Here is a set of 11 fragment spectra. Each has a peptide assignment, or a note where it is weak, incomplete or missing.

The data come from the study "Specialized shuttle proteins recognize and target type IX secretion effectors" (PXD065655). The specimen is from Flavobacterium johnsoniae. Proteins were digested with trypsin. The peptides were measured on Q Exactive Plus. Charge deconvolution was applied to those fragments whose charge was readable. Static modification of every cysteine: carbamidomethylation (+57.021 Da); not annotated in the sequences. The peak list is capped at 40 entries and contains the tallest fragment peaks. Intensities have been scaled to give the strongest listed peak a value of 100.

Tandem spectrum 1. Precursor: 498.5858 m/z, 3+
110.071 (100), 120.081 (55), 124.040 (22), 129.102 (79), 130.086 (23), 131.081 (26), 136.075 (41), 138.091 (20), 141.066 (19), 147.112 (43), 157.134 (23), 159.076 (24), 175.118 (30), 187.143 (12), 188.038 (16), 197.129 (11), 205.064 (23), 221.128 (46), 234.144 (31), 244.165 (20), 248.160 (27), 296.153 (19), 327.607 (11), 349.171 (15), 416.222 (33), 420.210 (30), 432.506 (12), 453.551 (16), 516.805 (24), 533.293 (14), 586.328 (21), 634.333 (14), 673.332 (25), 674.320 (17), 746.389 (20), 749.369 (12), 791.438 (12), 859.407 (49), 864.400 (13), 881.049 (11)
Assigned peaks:
- y1-H2O, 129.102
- y1, 147.112
- y2, 234.144
- y4, 420.210
- a2, 131.081
- b2, 159.076
- y1-NH3, 130.086
- b2-H2O, 141.066
- y3, 349.171
- y5, 533.293
- y6, 634.333
Proposed peptide: SASGTGTANLTIAN[+0.9840]SK
Conf.: highly likely, 90%
PTMs: deamidation on N14; Bond coverage: 7 of 15; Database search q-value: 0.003; Protein match: YceI-like domain-containing protein (SAMN05444388_101123, A0A1M5FVS6); Residues: 51-66

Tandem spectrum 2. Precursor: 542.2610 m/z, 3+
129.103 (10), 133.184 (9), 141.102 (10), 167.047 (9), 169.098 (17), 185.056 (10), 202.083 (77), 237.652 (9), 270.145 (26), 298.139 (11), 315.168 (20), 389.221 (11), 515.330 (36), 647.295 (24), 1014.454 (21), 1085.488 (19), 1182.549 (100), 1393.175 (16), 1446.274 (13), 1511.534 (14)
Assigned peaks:
- y11, 1182.549
- b2, 202.083
- y12-NH3^2, 647.295
- y9, 1014.454
- b3, 315.168
- y10, 1085.488
- int. PA, 169.098
- b3-NH3, 298.139
- y3, 389.221
- int. PA-CO, 141.102
- b2-NH3, 185.056
- y1-H2O, 129.103
Proposed peptide: SNLQPAEGSTHNQNK
Conf.: highly likely, 90%
PTMs: none; Bond coverage: 6 of 14; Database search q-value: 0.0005; Protein match: Large ribosomal subunit protein uL15 (rplO, A5FN02); Residues: 4-18

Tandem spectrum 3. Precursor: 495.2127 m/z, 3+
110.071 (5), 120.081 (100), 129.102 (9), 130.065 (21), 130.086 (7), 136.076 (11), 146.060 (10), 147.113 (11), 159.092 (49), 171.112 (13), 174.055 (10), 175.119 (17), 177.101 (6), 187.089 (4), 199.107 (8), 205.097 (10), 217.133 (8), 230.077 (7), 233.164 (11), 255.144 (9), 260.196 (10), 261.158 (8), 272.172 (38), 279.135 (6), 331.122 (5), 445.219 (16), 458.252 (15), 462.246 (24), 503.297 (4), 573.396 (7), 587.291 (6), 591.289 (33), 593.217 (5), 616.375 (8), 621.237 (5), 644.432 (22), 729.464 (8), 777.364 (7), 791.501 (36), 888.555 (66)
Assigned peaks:
- Imm-F, 120.081
- Imm-W, 159.092
- y2, 272.172
- y4, 591.289
- y3, 462.246
- y1, 175.119
- y3-NH3, 445.219
- b2, 205.097
- y2-NH3, 255.144
- y5, 777.364
- int. DN, 230.077
- a2, 177.101
- b6, 593.217
- int. TDN, 331.122
- b2-H2O, 187.089
Proposed peptide: FGGDTDNWEW[+3.9949]PR
Conf.: highly likely, 90%
PTMs: oxidation to kynurenine on W10; Bond coverage: 7 of 11; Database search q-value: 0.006

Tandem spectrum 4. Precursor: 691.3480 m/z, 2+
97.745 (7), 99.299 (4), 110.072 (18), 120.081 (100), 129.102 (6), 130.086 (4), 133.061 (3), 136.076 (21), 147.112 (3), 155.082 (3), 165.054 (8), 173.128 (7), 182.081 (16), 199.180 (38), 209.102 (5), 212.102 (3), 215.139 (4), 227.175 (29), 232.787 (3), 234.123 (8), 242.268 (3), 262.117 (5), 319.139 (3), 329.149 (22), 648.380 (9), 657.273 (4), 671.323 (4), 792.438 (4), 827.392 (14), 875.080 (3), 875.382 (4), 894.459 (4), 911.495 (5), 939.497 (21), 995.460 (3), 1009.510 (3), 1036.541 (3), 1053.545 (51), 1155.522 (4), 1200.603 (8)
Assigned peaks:
- Imm-F, 120.081
- b10, 1053.545
- a2, 199.180
- b2, 227.175
- y2, 329.149
- b9, 939.497
- Imm-Y, 136.076
- Imm-H, 110.072
- y1, 182.081
- b6, 648.380
- int. FN-CO, 234.123
- b11, 1200.603
- int. FN, 262.117
- int. AH, 209.102
- y10, 1155.522
- b8, 792.438
- int. GFN, 319.139
Proposed peptide: ILVAHNSGFNFY
Conf.: almost certain, 99%
PTMs: none; Bond coverage: 6 of 11; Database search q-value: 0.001

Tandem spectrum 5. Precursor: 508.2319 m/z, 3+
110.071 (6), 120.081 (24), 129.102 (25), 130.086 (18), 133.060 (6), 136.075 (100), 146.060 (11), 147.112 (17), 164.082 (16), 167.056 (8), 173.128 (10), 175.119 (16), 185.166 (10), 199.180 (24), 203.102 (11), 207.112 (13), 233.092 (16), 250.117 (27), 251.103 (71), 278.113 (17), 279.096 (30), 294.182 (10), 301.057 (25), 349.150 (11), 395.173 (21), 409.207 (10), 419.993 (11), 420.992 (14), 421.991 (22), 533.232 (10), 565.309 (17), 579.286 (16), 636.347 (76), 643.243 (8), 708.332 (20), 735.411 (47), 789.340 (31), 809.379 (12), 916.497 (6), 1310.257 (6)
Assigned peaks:
- Imm-Y, 136.075
- a2, 250.117
- y1-H2O, 129.102
- y6, 708.332
- y1-NH3, 130.086
- b2, 278.113
- y1, 147.112
- y5, 579.286
- y7, 809.379
- b3, 349.150
- b5-H2O, 533.232
Proposed peptide: NYATTYTEANGW[+3.9949]K
Conf.: highly likely, 85%
PTMs: oxidation to kynurenine on W12; Bond coverage: 6 of 12; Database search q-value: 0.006; Protein match: chitinase (SAMN05444388_102313, A0A1M5IZ07); Residues: 283-295

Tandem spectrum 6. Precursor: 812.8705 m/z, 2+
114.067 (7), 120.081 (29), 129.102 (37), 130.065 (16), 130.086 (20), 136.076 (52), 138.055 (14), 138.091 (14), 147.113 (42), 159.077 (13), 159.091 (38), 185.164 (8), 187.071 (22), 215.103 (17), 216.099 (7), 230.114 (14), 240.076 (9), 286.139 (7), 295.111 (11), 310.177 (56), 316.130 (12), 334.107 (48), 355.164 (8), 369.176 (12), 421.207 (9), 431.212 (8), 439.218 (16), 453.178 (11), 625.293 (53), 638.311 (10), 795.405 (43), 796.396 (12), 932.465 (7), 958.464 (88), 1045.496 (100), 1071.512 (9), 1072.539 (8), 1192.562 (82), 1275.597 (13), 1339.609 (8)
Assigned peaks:
- y8, 1045.496
- y7, 958.464
- y9, 1192.562
- y2, 310.177
- y4, 625.293
- Imm-Y, 136.076
- int. N[+0.9840]AM[+15.9949], 334.107
- y6, 795.405
- y1, 147.113
- Imm-W, 159.091
- y1-H2O, 129.102
- Imm-F, 120.081
- int. N[+0.9840]A, 187.071
- y1-NH3, 130.086
- b2, 215.103
- y3, 439.218
- y10-CH4SO, 1275.597
- int. N[+0.9840]A-CO, 159.077
- int. WE, 316.130
- b4-CH4SO, 369.176
- int. AM[+15.9949]FS, 453.178
- int. M[+15.9949]F, 295.111
- y3-H2O, 421.207
- y10, 1339.609
- b3, 286.139
Proposed peptide: VN[+0.9840]AM[+15.9949]FSYGIWEYK
Conf.: almost certain, 98%
PTMs: deamidation on N2 and oxidation on M4; Bond coverage: 10 of 12; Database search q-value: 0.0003

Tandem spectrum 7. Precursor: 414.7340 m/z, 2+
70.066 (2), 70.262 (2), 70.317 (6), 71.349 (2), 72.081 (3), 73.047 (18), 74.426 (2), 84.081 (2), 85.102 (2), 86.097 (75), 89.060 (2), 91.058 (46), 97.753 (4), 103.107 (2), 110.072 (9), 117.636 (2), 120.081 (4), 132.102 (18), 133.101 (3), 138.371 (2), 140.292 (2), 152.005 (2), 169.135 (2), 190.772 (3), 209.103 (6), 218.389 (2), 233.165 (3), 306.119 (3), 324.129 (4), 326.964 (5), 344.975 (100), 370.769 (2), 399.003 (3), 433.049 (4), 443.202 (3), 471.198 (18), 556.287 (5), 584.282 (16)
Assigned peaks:
- Imm-L/I, 86.097
- b4, 471.198
- y1, 132.102
- b5, 584.282
- Imm-H, 110.072
- b2, 209.103
- a5, 556.287
- Imm-F, 120.081
- b3, 324.129
- b3-H2O, 306.119
- a4, 443.202
Proposed peptide: HADFLIL
Conf.: highly likely, 95%
PTMs: none; Bond coverage: 5 of 6; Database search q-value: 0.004

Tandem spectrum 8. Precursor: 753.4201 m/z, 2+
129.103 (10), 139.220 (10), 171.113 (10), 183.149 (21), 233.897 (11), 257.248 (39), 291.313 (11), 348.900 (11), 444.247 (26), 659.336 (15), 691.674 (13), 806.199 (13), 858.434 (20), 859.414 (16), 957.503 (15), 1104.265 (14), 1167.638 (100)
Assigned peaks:
- y11, 1167.638
- y4, 444.247
- y8, 858.434
- y9, 957.503
- y6, 659.336
- b2, 171.113
- y1-H2O, 129.103
Proposed peptide: VAPAPIVAQSQPAEK
Conf.: highly likely, 90%
PTMs: none; Bond coverage: 6 of 14; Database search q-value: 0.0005; Protein match: Amino acid/amide ABC transporter substrate-binding protein, HAAT family (SAMN05444388_105126, A0A1M5NUA1); Residues: 285-299

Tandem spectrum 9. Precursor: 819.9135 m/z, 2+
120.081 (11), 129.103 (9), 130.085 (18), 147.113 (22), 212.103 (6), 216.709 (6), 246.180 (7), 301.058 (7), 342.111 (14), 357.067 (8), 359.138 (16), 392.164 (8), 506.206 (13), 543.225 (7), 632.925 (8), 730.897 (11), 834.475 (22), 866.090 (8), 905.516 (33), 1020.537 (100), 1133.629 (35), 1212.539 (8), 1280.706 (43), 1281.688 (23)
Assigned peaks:
- y10, 1020.537
- y12, 1280.706
- y11, 1133.629
- y9, 905.516
- y1, 147.113
- y8, 834.475
- y1-NH3, 130.085
- b3, 359.138
- b3-NH3, 342.111
- b4, 506.206
- Imm-F, 120.081
- y1-H2O, 129.103
- int. PM[+15.9949]F, 392.164
- y2, 246.180
- b2, 212.103
Proposed peptide: NPM[+15.9949]FLN[+0.9840]AAGVFDVVK
Conf.: almost certain, 98%
PTMs: oxidation on M3 and deamidation on N6; Bond coverage: 8 of 14; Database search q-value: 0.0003; Protein match: Periplasmic chaperone PpiD (SAMN05444388_101527, A0A1M6QR55); Residues: 118-132

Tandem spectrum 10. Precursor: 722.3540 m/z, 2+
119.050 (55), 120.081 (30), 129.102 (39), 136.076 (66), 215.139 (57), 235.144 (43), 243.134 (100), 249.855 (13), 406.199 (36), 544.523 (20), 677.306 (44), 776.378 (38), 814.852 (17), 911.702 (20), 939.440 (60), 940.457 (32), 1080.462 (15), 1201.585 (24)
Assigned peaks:
- b2, 243.134
- Imm-Y, 136.076
- y8, 939.440
- a2, 215.139
- y6, 677.306
- y1-H2O, 129.102
- y7, 776.378
- b3, 406.199
- y10, 1201.585
Proposed peptide: LEYVYVNDN[+0.9840]VSK
Conf.: about even, 50%
Competing matches: LEYVYVN[+0.9840]DNVSK - about even, 40%
The fragments leave the site open.
Protein match: YD repeat-containing protein (SAMN05444388_101773, A0A1M6Q5X7); Residues: 170-181

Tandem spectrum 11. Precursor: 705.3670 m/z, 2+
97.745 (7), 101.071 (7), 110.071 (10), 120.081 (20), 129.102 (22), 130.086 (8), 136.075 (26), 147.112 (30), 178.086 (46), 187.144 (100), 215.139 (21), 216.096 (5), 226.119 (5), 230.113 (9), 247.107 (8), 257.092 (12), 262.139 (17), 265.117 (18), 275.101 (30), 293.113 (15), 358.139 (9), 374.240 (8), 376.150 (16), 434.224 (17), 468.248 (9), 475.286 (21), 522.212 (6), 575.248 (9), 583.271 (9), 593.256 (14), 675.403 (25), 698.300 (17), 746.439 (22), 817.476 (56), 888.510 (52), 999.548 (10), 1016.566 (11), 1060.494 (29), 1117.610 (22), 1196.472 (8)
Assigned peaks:
- int. IT-CO, 187.144
- y8, 817.476
- y9, 888.510
- a1, 178.086
- b2-H2O, 275.101
- y1, 147.112
- Imm-Y, 136.075
- y6, 675.403
- y7, 746.439
- y11, 1117.610
- y1-H2O, 129.102
- y4, 475.286
- int. IT, 215.139
- a2, 265.117
- b3-H2O, 376.150
- b2, 293.113
- b5, 593.256
- y10, 1016.566
- y10-NH3, 999.548
- int. TQ, 230.113
- b5-H2O, 575.248
- y1-NH3, 130.086
- y3, 374.240
- Imm-Q, 101.071
- b4, 522.212
- int. TN, 216.096
Proposed peptide: [+42.0106]-YSTQAAASITNIK
Conf.: more likely than not, 80%